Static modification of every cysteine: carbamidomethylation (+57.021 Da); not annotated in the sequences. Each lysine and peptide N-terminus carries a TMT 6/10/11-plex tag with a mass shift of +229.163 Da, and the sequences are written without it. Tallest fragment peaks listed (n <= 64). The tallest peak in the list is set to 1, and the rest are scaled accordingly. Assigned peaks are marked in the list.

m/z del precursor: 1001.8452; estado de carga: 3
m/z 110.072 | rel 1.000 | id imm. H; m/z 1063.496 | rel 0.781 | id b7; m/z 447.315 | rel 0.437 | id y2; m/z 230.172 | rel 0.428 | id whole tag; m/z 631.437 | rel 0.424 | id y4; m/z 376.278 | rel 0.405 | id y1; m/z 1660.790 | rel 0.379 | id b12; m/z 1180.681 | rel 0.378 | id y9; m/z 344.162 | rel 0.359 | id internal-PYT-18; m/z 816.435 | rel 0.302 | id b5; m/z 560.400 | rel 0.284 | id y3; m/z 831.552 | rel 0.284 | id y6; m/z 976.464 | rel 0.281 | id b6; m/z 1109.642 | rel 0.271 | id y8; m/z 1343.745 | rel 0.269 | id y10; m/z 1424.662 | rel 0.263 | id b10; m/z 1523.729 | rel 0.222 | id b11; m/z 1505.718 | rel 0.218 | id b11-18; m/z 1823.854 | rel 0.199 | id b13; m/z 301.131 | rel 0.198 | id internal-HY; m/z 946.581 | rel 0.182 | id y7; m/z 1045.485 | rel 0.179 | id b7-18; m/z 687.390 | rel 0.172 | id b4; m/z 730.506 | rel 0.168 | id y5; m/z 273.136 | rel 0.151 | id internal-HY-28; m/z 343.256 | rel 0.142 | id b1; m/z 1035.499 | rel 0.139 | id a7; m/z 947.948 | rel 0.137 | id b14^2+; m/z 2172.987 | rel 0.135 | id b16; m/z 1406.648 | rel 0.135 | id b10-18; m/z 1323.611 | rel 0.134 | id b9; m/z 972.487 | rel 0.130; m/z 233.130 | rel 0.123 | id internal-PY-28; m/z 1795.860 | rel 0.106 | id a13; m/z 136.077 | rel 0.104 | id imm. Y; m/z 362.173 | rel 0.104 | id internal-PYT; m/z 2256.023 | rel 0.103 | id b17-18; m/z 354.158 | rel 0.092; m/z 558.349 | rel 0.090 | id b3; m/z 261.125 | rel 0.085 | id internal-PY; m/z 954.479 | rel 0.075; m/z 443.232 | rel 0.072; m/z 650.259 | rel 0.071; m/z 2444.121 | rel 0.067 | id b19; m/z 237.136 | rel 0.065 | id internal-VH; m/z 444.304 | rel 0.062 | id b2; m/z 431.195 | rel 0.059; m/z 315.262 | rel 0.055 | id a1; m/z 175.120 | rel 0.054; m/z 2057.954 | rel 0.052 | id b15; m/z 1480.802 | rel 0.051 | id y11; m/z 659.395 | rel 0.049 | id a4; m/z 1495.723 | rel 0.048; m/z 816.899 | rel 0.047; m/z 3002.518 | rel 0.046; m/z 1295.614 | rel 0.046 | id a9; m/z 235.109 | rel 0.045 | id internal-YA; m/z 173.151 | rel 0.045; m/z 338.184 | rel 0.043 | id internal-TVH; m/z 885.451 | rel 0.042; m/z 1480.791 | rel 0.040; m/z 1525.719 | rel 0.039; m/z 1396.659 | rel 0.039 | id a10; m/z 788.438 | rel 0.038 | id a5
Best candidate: LTNEECSPYTVHYAYDTVALAK
How sure: 99%
Calculated monoisotopic mass: 3002.5101 Da
Precursor mass error: +1.2 ppm
Explained intensity: 92%
Cleavages seen: 20 of 21
Residues the ladder does not order: P8-Y9

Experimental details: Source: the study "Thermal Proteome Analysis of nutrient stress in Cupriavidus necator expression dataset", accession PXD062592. Sample: Cupriavidus necator H16. The sample: strain: H16; material: cells. Cleavage enzyme: trypsin. The mass spectrometer was Q Exactive. Peaks come from MaxQuant's processed lists, in which most multiply charged fragments are given as 1+.